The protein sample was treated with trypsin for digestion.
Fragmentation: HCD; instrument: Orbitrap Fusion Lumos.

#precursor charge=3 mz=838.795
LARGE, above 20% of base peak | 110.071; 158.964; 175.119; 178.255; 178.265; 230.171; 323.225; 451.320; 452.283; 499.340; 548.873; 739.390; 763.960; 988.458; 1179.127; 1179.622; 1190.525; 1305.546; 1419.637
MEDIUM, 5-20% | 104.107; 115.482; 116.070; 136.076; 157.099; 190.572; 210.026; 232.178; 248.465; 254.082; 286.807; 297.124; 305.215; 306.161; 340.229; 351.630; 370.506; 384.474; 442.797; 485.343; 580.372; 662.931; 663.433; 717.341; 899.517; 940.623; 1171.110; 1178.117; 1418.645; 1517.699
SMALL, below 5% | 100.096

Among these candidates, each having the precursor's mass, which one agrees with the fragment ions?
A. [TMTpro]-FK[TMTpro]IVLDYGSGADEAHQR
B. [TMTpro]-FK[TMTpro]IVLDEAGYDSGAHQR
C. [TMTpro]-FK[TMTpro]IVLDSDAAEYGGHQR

Option C.

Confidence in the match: 99%
Interpreted peaks: y1 at 175.119, y6 at 717.341, y9 at 988.458, y11 at 1190.525, y12 at 1305.546, y13 at 1418.645, y14 at 1517.699, b1 at 452.283, b2^2+ at 442.797, b3^2+ at 499.340, b4^2+ at 548.873, b6^2+ at 662.931, b8^2+ at 763.960, b11^2+ at 899.517, imm. H at 110.071, imm. Y at 136.076, intact tag at 305.215, b6^2+ isotope at 663.433, y13 isotope at 1419.637